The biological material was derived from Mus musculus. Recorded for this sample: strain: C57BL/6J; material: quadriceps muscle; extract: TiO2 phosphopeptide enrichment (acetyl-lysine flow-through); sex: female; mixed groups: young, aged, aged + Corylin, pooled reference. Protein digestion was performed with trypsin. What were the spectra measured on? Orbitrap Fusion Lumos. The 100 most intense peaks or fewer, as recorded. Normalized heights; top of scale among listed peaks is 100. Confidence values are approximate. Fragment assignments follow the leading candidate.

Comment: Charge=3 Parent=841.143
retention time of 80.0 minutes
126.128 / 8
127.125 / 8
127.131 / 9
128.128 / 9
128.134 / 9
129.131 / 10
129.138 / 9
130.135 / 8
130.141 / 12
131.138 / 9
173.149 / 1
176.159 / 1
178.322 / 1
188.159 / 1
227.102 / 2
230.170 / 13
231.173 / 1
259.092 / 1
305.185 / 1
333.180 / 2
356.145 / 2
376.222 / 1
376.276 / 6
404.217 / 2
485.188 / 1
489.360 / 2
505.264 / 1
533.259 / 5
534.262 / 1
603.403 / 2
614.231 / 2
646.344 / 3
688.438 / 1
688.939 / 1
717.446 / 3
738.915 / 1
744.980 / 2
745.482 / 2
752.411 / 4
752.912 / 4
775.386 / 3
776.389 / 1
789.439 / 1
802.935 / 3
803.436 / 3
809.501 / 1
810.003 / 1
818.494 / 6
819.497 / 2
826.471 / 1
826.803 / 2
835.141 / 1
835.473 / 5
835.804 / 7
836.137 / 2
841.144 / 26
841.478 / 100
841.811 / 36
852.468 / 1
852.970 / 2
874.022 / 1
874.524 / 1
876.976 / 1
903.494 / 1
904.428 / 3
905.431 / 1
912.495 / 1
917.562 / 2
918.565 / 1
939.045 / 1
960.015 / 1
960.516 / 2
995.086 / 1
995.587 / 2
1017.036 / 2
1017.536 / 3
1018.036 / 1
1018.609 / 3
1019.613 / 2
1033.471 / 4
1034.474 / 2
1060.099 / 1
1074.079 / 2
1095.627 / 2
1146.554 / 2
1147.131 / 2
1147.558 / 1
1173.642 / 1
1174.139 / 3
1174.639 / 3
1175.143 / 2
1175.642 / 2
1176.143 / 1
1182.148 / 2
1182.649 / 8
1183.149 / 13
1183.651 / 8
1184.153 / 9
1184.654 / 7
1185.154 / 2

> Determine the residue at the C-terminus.
Lysine, symbol K.

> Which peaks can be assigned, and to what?
* 376.276 = y1 +K[TMT6plex]
* 489.360 = y2 +L
* 603.403 = y3 +N
* 717.446 = y4 +N
* 818.494 = y5 +T
* 917.562 = y6 +V
* 1018.609 = y7 +T
* 688.438 = y8++ +K[TMT6plex]
* 744.980 = y9++ +L
* 809.501 = y10++ +E
* 874.022 = y11++ +E
* 995.086 = y13++ +LE
* 333.180 = b1 +[TMT6plex]-C
* 404.217 = b2 +A
* 533.259 = b3 +E
* 646.344 = b4 +L
* 775.386 = b5 +E
* 904.428 = b6 +E
* 1033.471 = b7 +E
* 1146.554 = b8 +L
* 752.411 = b9++ +K[TMT6plex]
* 802.935 = b10++ +T
* 852.468 = b11++ +V
* 960.015 = b13++ +TN
* 1017.036 = b14++ +N
* 305.185 = a1
* 376.222 = a2
* 505.264 = a3
* 835.141 = precursor-H2O+++
* 835.473 = precursor-NH3+++
* 841.144 = precursor+++
* 259.092 = internal-EE
* 230.170 = intact tag
* 126.128 = tag reporter
* 127.125 = tag reporter
* 127.131 = tag reporter
* 128.128 = tag reporter
* 128.134 = tag reporter
* 129.131 = tag reporter
* 129.138 = tag reporter
* 130.135 = tag reporter
* 130.141 = tag reporter
* 131.138 = tag reporter
* 231.173 = intact tag 13C
* 534.262 = b3 13C
* 688.939 = y8++ 13C
* 745.482 = y9++ 13C
* 752.912 = b9++ 13C
* 776.389 = b5 13C
* 803.436 = b10++ 13C
* 810.003 = y10++ 13C
* 819.497 = y5 13C
* 835.804 = precursor-NH3+++ 13C
* 836.137 = precursor-NH3+++ 13C2
* 852.970 = b11++ 13C
* 874.524 = y11++ 13C
* 905.431 = b6 13C
* 918.565 = y6 13C
* 960.516 = b13++ 13C
* 995.587 = y13++ 13C
* 1017.536 = b14++ 13C
* 1018.036 = b14++ 13C2
* 1019.613 = y7 13C
* 1034.474 = b7 13C
* 1147.558 = b8 13C

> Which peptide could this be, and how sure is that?
[TMT6plex]-CAELEEELK[TMT6plex]TVTNNLK[TMT6plex]
Posterior probability: 99%